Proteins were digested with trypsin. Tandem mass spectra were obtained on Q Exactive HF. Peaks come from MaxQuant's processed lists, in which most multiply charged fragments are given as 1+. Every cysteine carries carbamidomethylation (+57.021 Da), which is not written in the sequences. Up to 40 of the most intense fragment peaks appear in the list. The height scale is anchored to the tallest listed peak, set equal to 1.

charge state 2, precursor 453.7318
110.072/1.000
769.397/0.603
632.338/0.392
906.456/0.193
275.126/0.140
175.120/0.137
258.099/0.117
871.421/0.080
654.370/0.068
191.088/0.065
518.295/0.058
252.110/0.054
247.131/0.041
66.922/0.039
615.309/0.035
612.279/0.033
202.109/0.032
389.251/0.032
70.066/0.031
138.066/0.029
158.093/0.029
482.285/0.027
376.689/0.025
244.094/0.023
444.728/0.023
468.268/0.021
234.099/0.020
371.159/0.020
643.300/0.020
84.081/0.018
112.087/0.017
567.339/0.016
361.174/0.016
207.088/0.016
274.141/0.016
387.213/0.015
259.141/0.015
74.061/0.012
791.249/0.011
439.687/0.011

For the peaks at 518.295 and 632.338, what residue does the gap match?
The match is asparagine (N): gap 114.043, residue mass 114.043.

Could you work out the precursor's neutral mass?
It comes to 905.449 Da, via (m/z − 1.00728) × 2.

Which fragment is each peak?
74.061: Imm-T; 110.072: Imm-H; 112.087: Imm-R-NH3; 158.093: y1-NH3; 175.120: y1; 244.094: internal NE; 247.131: a2; 252.110: internal HN; 259.141: y2-NH3; 275.126: b2; 361.174: a3; 371.159: b3-H2O; 376.689: y6-NH3^2; 389.251: y3; 444.728: parent-H2O^2; 518.295: y4; 615.309: y5-NH3; 632.338: y5; 769.397: y6; 906.456: parent

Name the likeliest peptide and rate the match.
HHNELTR, 0.99